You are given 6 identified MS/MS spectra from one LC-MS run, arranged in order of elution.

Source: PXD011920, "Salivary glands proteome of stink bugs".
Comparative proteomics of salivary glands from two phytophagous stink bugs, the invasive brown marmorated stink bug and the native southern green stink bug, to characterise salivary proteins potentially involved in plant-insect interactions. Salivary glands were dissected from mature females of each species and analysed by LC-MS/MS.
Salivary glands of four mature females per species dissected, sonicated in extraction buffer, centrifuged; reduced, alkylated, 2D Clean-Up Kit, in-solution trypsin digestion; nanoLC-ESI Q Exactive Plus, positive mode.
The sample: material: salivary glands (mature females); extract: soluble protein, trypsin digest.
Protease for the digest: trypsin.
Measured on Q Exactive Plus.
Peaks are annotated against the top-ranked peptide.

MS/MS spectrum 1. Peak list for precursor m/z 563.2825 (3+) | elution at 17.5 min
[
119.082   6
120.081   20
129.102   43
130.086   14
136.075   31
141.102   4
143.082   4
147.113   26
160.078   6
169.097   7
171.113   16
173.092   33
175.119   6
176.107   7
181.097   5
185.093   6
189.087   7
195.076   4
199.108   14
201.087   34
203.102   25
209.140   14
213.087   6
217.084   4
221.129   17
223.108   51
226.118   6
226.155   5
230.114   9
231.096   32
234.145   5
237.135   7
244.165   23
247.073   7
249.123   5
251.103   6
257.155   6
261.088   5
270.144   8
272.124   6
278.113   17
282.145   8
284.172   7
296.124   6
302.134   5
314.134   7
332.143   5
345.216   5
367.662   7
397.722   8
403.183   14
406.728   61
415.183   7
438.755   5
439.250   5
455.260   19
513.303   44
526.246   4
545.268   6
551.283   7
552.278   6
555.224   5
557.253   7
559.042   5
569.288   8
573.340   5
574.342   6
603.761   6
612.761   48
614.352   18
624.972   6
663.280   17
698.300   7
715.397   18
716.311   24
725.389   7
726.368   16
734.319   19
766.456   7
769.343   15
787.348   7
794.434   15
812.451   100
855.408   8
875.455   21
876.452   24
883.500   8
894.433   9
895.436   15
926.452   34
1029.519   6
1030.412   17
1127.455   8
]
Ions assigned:
y1-H2O: 129.10
y1-NH3: 130.09
y1: 147.11
a2: 203.10
b2-H2O: 213.09
y2-H2O: 226.16
b2: 231.10
y2: 244.17
y5²⁺: 257.16
int APT: 270.14
int EAA: 272.12
int TEA: 302.13
b3-H2O: 314.13
b3: 332.14
y3: 345.22
y8-H2O²⁺: 397.72
int TTEA: 403.18
y8²⁺: 406.73
b4-H2O: 415.18
y5: 513.30
y12-NH3²⁺: 569.29
y6: 614.35
b6: 663.28
y7: 715.40
b7-H2O: 716.31
b7: 734.32
b8-H2O: 787.35
y8-H2O: 794.43
y8: 812.45
Suggested sequence: TETTTEAAAPTTPATPK (99%)

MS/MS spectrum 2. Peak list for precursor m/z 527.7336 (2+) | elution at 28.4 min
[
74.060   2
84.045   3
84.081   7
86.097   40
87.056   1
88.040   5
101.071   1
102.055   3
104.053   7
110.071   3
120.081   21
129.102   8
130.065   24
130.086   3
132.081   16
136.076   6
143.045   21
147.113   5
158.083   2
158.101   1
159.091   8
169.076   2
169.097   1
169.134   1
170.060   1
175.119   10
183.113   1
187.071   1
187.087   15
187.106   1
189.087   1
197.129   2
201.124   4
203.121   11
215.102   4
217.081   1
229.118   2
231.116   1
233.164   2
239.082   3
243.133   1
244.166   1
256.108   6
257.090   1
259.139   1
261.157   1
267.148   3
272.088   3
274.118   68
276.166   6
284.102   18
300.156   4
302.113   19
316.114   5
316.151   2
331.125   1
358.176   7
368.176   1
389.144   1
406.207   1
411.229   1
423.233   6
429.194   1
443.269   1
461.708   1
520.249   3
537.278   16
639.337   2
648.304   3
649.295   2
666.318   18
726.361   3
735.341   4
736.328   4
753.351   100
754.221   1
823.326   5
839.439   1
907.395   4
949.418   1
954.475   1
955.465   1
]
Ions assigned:
imm(T): 74.06
imm(E-H2O): 84.05
imm(N): 87.06
a1: 88.04
imm(E): 102.06
imm(F): 120.08
imm(W): 159.09
y1: 175.12
int SE-CO: 189.09
int SE: 217.08
y2-NH3: 259.14
a2: 274.12
y2: 276.17
b2-H2O: 284.10
b2: 302.11
int SEN: 331.13
y6-H2O²⁺: 368.18
b3: 389.14
y3-NH3: 406.21
y3: 423.23
y7-NH3²⁺: 461.71
y4-NH3: 520.25
y4: 537.28
y5-H2O: 648.30
y5-NH3: 649.30
y5: 666.32
y6-H2O: 735.34
y6-NH3: 736.33
y6: 753.35
Suggested sequence: DWSENFTR (99%)

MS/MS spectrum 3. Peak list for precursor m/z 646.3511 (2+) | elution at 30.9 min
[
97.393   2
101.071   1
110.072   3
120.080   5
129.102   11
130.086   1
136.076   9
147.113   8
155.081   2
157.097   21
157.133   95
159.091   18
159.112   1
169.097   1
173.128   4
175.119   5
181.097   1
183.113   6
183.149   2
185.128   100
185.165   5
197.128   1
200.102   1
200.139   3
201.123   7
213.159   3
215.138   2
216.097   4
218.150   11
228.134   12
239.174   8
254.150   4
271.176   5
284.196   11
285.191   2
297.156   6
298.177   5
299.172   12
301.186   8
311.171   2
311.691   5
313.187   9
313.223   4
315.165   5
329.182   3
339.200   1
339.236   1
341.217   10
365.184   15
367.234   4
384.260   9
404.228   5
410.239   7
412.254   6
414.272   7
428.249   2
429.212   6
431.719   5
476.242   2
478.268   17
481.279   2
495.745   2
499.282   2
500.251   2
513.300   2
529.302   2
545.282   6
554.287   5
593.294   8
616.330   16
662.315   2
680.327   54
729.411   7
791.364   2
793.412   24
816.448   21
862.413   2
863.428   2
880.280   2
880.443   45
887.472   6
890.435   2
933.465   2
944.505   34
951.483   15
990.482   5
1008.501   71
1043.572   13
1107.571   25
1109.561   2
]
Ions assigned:
y1-H2O: 129.10
y1-NH3: 130.09
y1: 147.11
int VG: 157.10
a2: 157.13
b2: 185.13
int IV-CO: 185.17
y2-H2O: 200.14
y2-NH3: 201.12
int IV: 213.16
int GAS: 216.10
y2: 218.15
int VGA: 228.13
b3: 284.20
y3-CH4SO: 301.19
a4: 313.22
int VGAS: 315.17
int GASL: 329.18
b4: 341.22
y3: 365.18
a5: 384.26
b5: 412.25
y4-CH4SO: 414.27
y8-H2O²⁺: 431.72
y9²⁺: 476.24
y4: 478.27
b6-H2O: 481.28
y10-H2O²⁺: 495.75
b6: 499.28
y11-H2O²⁺: 545.28
y11²⁺: 554.29
y5: 593.29
y6-CH4SO: 616.33
y6-H2O: 662.32
y6: 680.33
y7-CH4SO: 729.41
y7: 793.41
y8-CH4SO: 816.45
y8: 880.44
y9-H2O: 933.47
y10-CH4SO: 944.51
y9: 951.48
y10-H2O: 990.48
y10: 1008.50
y11-CH4SO: 1043.57
y11: 1107.57
Suggested sequence: AIVGASLSDIM(ox)AK (99%)

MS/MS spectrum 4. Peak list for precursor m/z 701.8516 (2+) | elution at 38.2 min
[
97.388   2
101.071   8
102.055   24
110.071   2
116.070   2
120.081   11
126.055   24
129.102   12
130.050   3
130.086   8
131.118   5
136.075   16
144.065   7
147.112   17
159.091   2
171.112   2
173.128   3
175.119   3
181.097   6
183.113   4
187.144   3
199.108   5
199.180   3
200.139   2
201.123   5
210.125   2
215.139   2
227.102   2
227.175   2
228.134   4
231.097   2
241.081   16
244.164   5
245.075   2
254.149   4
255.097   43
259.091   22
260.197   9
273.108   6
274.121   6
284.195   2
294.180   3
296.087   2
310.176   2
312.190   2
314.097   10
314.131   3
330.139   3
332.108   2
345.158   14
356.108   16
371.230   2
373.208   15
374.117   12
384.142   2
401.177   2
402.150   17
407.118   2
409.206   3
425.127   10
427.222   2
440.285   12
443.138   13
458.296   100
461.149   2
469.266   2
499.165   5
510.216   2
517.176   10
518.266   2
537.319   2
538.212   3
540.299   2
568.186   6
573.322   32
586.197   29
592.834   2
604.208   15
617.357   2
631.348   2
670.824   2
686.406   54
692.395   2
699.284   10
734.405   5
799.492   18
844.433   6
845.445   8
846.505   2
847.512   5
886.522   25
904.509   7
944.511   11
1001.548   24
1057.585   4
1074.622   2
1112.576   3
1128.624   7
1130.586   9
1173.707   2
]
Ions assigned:
imm(E): 102.06
a1: 116.07
y1-H2O: 129.10
y1-NH3: 130.09
b1: 144.07
y1: 147.11
int PT-CO: 171.11
int SI-CO: 173.13
int PT-H2O: 181.10
int SI-H2O: 183.11
int TI-CO: 187.14
int PT: 199.11
int IL-CO: 199.18
int SI: 201.12
int TI: 215.14
int IL: 227.18
int EE-CO: 231.10
int EE-H2O: 241.08
int ED: 245.08
b2-H2O: 255.10
int EE: 259.09
y2: 260.20
b2: 273.11
int PTI-H2O: 294.18
int PTI: 312.19
int EDS-H2O: 314.10
int DPT: 314.13
int EDS: 332.11
int EED-H2O: 356.11
int EED: 374.12
b3-H2O: 384.14
b3: 402.15
y4-H2O: 440.29
y4: 458.30
int EEDS: 461.15
b4-H2O: 499.17
b4: 517.18
y5: 573.32
b5-H2O: 586.20
b5: 604.21
y6: 686.41
b6-H2O: 699.28
y7: 799.49
y8: 886.52
y9: 1001.55
y10-H2O: 1112.58
y10: 1130.59
Suggested sequence: (ac)-TEEDSILDPTIK (99%)
Likely interfering peptide: LC(cam)AIVDVINQTR/2 at m/z 701.38, with y1 175.12, b2 274.12, b3 345.16, y4 518.27, y5 631.35, y7 845.45, y8 944.51

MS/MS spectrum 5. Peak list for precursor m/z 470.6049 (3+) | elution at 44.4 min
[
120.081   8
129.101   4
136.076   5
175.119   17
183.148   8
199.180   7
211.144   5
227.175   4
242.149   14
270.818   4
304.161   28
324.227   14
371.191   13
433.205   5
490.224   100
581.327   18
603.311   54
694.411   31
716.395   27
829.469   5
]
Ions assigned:
y1: 175.12
int PI-CO: 183.15
int IL-CO: 199.18
int PI: 211.14
int IL: 227.18
b2: 242.15
y2: 304.16
int PIL: 324.23
b3: 371.19
y3: 433.21
y4: 490.22
b5: 581.33
y5: 603.31
b6: 694.41
y6: 716.40
y7: 829.47
Suggested sequence: LQEPILLLGEER (99%)

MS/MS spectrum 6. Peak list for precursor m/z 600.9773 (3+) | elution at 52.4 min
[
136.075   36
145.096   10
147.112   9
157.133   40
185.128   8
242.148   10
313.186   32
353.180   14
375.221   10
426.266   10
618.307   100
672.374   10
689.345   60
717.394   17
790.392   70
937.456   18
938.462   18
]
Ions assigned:
imm(Y): 136.08
y1: 147.11
a2: 157.13
b2: 185.13
int LQ: 242.15
b3: 313.19
y3: 375.22
b4: 426.27
y6: 618.31
y7: 689.35
b6: 717.39
y8: 790.39
y9: 937.46
y9 iso1: 938.46
Suggested sequence: ALQLQYFFTAGADEVK (99%)